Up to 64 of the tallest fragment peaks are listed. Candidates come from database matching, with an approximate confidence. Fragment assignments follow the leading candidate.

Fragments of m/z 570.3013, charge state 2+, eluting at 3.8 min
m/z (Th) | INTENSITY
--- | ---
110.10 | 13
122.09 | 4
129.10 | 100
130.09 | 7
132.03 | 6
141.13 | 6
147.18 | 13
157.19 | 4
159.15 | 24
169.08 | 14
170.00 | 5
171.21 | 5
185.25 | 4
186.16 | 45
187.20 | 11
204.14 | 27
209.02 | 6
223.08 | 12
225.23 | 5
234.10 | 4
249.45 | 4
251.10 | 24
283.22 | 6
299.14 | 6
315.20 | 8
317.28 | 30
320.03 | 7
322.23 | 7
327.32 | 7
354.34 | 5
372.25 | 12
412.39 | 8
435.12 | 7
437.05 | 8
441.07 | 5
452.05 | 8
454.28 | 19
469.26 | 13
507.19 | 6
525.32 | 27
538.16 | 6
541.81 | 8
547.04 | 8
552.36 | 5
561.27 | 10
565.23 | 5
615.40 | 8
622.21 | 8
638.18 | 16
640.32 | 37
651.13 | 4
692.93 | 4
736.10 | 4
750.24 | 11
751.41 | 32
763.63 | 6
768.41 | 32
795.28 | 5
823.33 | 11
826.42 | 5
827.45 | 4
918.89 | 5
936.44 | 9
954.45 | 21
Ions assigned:
m/z 147.18: y1
m/z 204.14: y2
m/z 317.28: y3
m/z 454.28: y4
m/z 525.32: y5
m/z 640.32: y6
m/z 768.41: y7
m/z 954.45: y8
m/z 541.81: y9++
m/z 186.16: b2
m/z 372.25: b3
m/z 615.40: b5
m/z 823.33: b7
m/z 936.44: b8
m/z 129.10: y1-H2O
m/z 751.41: y7-NH3
m/z 169.08: b2-NH3
m/z 354.34: b3-H2O
m/z 561.27: precursor-H2O++
m/z 110.10: immonium H
m/z 159.15: immonium W
Rank 1: GKWQDAHLGK
Confidence: 99%
Alternatives: none found
Modifications: none; Matched intensity: 62%; Stretches of unproven order: none

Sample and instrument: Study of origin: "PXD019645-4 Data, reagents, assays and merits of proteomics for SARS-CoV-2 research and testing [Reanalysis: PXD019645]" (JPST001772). enzyme=trypsin. Data acquired on Orbitrap Fusion Lumos. MS2 resolution: low (0.5 m/z tolerance).